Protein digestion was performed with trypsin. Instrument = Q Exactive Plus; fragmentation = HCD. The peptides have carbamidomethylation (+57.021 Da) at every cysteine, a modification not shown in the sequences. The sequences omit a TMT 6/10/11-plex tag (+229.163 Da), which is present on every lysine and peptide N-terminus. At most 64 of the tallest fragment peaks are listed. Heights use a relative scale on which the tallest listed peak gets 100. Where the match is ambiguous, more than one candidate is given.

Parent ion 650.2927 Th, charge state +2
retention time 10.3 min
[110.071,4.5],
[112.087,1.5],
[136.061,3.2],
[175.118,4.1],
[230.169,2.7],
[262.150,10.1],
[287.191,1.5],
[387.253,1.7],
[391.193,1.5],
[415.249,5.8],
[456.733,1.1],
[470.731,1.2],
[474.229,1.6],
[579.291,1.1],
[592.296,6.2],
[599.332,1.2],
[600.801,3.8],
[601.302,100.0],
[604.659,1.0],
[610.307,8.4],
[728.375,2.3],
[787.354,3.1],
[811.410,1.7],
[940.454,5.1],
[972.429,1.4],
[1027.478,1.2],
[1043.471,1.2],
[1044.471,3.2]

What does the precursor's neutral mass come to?
From (m/z − 1.00728) × 2 we get 1298.571 Da.

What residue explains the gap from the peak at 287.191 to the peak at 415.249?
With a residue mass of 128.059, glutamine (Q) matches the gap of 128.058.

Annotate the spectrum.
112.087 = immonium R-NH3, 175.118 = y1, 230.169 = tag ion, 262.150 = y2, 287.191 = b1, 387.253 = a2, 391.193 = y3, 415.249 = b2, 474.229 = y4-H3PO4, 599.332 = b4, 601.302 = parent-H3PO4²⁺, 728.375 = b5, 787.354 = y7-H3PO4, 811.410 = b6-H3PO4, 940.454 = b7-H3PO4, 1027.478 = b8-H3PO4

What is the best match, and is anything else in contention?
1. GQPSET[Phospho]ESR (confident)

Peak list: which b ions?
b1, b2, b4 and b5.